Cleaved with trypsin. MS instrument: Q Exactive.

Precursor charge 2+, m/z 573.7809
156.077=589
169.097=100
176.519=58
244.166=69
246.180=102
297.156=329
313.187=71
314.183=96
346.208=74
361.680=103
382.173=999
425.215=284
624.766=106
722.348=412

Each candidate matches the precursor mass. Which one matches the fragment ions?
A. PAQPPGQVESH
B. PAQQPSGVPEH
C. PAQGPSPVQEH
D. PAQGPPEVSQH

B (PAQQPSGVPEH). Per candidate, the matched b and y ions number 3 for A, 7 for B, 3 for C and 3 for D.

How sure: confident
Explained peaks: 156.08 (y1) | 169.10 (b2) | 297.16 (b3) | 361.68 (y7^2) | 382.17 (y3) | 425.22 (b4) | 722.35 (y7)